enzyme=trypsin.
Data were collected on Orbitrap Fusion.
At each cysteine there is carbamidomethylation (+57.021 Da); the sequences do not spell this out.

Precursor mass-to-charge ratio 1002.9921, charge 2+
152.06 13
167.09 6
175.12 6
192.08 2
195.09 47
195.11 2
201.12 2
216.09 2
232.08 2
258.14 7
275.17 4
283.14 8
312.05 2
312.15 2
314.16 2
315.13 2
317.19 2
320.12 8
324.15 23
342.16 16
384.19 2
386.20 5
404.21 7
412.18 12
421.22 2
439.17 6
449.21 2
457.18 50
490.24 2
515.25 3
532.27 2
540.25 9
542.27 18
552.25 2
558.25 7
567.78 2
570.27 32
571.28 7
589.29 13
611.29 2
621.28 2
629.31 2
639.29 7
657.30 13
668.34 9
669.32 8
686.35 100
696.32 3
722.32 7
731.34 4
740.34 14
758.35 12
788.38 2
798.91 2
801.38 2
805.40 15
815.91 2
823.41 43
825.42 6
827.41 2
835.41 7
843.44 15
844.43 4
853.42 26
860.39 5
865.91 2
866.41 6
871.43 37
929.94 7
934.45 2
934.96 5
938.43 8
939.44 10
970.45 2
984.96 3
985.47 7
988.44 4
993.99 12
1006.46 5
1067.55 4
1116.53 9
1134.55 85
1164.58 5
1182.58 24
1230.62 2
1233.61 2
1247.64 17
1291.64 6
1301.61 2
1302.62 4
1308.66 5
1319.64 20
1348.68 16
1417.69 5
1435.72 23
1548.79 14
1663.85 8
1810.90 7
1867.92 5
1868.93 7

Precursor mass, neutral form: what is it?
2003.970 Da; that is (m/z − 1.00728) times 2.

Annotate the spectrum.
275.17 y2 | 404.21 y3 | 532.27 y4 | 589.29 y5 | 686.35 y6 | 823.41 y7 | 938.43 y8 | 1134.55 y10 | 567.78 y10++ | 1247.64 y11 | 1348.68 y12 | 1435.72 y13 | 1548.79 y14 | 1810.90 y16 | 1867.92 y17 | 195.09 b2 | 342.16 b3 | 457.18 b4 | 570.27 b5 | 657.30 b6 | 758.35 b7 | 871.43 b8 | 1067.55 b10 | 1182.58 b11 | 1319.64 b12 | 801.38 b15++ | 865.91 b16++ | 929.94 b17++ | 258.14 y2-NH3 | 386.20 y3-H2O | 515.25 y4-NH3 | 571.28 y5-H2O | 668.34 y6-H2O | 669.32 y6-NH3 | 805.40 y7-H2O | 1230.62 y11-NH3 | 324.15 b3-H2O | 439.17 b4-H2O | 552.25 b5-H2O | 639.29 b6-H2O | 740.34 b7-H2O | 853.42 b8-H2O | 1164.58 b11-H2O | 167.09 a2 | 314.16 a3 | 542.27 a5 | 629.31 a6 | 843.44 a8 | 1291.64 a12 | 993.99 precursor-H2O++ | 201.12 int. LS | 283.14 int. PGQ | 312.15 int. PVD | 315.13 int. GQE | 320.12 int. GFD | 412.18 int. PGQE | 449.21 int. PVDH | 1868.93 y17 iso1

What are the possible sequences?
HGFDLSTLPVDHPGQEQK
Estimated confidence: 0.99

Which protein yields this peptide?
Branched-chain amino acid ABC transporter, periplasmic branched-chain amino acid binding protein, putative (SPO3291, Q5LNC1, Ruegeria pomeroyi), residues 190 to 207.